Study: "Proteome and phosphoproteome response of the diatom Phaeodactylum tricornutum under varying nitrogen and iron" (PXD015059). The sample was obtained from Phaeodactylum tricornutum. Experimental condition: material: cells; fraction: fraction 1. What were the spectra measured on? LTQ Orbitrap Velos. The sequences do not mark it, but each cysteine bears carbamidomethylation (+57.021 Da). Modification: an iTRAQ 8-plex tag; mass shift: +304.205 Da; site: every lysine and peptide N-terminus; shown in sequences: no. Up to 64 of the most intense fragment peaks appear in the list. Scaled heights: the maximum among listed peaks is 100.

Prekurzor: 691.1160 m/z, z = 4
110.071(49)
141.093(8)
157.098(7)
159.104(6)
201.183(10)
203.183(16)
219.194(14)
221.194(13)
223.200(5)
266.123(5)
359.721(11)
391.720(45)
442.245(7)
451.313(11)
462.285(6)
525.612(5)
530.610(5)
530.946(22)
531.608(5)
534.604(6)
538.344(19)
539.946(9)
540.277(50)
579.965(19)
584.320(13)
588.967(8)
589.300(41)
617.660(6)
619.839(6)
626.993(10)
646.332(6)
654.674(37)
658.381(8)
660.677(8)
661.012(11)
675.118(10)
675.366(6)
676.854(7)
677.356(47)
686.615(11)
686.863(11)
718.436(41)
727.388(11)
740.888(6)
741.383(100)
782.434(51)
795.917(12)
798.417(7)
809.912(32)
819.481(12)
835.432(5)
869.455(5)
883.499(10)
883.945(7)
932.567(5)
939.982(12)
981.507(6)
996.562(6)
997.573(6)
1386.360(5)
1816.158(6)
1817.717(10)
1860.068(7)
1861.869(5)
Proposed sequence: GKEEDADQHFLTPM(+15.99)SK 0.90 / GKEEDADQHFLTP(+15.99)MSK 0.10
Modified residues: oxidation on M14
Chemical formula: C99[13C]21H193N30[15N]3O38S
Share of listed intensity explained: 67%
Backbone bonds with an ion: 11 of 15
Neutral mass: 2760.435 Da
Peak annotations (best match): immonium H (110.071); internal-QH (266.123); y4-CH4SO^2 (359.721); y4^2 (391.720); y5^2 (442.245); y1 (451.313); b3^2 (462.285); y2 (538.344); b9^3 (540.277); b5^2 (584.320); b10^3 (589.300); b6^2 (619.839); b11^3 (626.993); b12^3 (660.677); b12^3 M+1 (661.012); prec-CH4SO^4 (675.118); prec-CH4SO^4 M+1 (675.366); b7^2 (677.356); prec-H2O^4 (686.615); prec-NH3^4 (686.863); y4-CH4SO (718.436); b8^2 (741.383); y4 (782.434); b9^2 (809.912); y5-CH4SO (819.481); y6-CH4SO (932.567); b11^2 (939.982); b12-H2O^2 (981.507); y6 (996.562); y6 M+1 (997.573)